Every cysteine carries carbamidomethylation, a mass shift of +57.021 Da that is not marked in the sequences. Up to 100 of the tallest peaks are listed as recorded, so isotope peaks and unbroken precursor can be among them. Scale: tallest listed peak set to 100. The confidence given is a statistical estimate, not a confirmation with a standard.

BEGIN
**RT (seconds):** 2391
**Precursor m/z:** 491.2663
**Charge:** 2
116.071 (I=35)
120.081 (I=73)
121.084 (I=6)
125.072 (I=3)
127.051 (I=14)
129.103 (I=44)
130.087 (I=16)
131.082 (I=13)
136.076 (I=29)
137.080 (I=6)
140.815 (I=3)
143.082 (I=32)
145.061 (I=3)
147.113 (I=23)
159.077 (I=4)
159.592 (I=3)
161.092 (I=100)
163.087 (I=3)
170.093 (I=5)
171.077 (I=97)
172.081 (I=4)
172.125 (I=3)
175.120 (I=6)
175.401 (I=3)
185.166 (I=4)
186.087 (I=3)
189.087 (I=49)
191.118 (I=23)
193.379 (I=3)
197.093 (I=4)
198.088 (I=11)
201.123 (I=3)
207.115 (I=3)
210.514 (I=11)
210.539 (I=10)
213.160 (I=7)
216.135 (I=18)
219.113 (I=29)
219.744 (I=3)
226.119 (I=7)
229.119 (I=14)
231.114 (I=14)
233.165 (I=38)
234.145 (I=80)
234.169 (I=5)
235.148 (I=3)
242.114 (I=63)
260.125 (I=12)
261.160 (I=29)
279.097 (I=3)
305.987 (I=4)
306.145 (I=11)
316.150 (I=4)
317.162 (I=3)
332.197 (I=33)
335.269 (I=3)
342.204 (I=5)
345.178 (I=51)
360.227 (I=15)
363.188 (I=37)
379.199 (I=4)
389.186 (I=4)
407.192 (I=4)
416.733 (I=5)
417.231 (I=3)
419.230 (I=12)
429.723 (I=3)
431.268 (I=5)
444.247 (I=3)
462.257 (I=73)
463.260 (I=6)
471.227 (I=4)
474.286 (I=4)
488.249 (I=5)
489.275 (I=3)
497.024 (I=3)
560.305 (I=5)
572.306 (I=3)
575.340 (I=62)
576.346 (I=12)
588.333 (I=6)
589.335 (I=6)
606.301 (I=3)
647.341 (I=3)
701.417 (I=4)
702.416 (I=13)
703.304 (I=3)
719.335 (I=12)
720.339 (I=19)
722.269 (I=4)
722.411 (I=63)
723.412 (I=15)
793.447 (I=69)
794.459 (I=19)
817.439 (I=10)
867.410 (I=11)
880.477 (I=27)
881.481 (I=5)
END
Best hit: TSAFIVESK
Match probability: 99%
PTMs: none
Elemental formula: C44H72N10O15
Intensity explained: 77%
Bonds covered: 8 of 8
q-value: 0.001
Source protein: Acyl-CoA dehydrogenase, short-chain specific (acdB, Q188I5)
Taxon: Clostridioides difficile
Measured neutral mass: 980.518 Da
Specificity: one end was not made by the enzyme
Order taken from the database: none
What each peak is: imm. F = 120.081 | imm. F+i = 121.084 | y(1)-H2O = 129.103 | y(1)-NH3 = 130.087 | SA-CO internal = 131.082 | y(1) = 147.113 | SA internal = 159.077 | a(2) = 161.092 | b(2)-H2O = 171.077 | b(2)-H2O+i = 172.081 | IV-CO internal = 185.166 | b(2) = 189.087 | AF-CO internal = 191.118 | VE-CO internal = 201.123 | IV internal = 213.160 | y(2)-H2O = 216.135 | AF internal = 219.113 | VE internal = 229.119 | FI-CO internal = 233.165 | y(2) = 234.145 | FI-CO internal+i = 234.169 | y(2)+i = 235.148 | b(3)-H2O = 242.114 | b(3) = 260.125 | FI internal = 261.160 | SAF internal = 306.145 | VES internal = 316.150 | AFI internal = 332.197 | IVE internal = 342.204 | y(3)-H2O = 345.178 | FIV internal = 360.227 | y(3) = 363.188 | a(4) = 379.199 | b(4)-H2O = 389.186 | b(4) = 407.192 | SAFI internal = 419.230 | AFIV internal = 431.268 | y(4)-H2O = 444.247 | y(4) = 462.257 | y(4)+i = 463.260 | FIVE internal = 489.275 | y(5) = 575.340 | y(5)+i = 576.346 | y(6) = 722.411 | y(6)+i = 723.412 | y(7) = 793.447 | y(8) = 880.477 | y(8)+i = 881.481

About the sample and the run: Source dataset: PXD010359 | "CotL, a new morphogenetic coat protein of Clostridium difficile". Material from Clostridioides difficile 630 was analysed. Conditions of this sample: strain: 630; material: spores; extract: total spore proteins, urea 8 M. Cleavage enzyme: trypsin. The instrument was Q Exactive HF, and the fragmentation method was HCD.